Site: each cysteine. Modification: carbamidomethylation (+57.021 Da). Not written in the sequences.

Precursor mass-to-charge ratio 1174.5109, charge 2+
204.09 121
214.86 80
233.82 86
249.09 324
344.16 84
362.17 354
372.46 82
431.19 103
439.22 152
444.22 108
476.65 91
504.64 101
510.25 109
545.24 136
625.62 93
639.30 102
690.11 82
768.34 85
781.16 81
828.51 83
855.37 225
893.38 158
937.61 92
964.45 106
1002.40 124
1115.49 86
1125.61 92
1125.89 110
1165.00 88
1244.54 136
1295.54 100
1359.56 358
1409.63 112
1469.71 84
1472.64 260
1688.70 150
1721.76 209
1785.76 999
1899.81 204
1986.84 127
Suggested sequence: M[Oxidation]TLSNPSELDELM[Oxidation]SEEAYEK
Conf.: 0.99
Modifications: oxidation on M1 and oxidation on M13 | Calculated mass: 2347.0083 Da | Precursor mass error: -0.5 ppm | Cleavages seen: 15 of 19 | Taxon: Homo sapiens
Identified fragments: 249.09 is b2; 344.16 is b3-H2O; 362.17 is b3; 431.19 is b4-H2O; 439.22 is y3; 510.25 is y4; 545.24 is b5-H2O; 639.30 is y5; 768.34 is y6; 855.37 is y7; 893.38 is y15^2; 1002.40 is y8; 1115.49 is y9; 1244.54 is y10; 1359.56 is y11; 1472.64 is y12; 1688.70 is y14; 1721.76 is y15-CH4SO; 1785.76 is y15; 1899.81 is y16; 1986.84 is y17

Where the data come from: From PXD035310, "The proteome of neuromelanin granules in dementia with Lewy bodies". Biological source: Homo sapiens. The sample was digested using trypsin. Acquired on Orbitrap Fusion Lumos with HCD.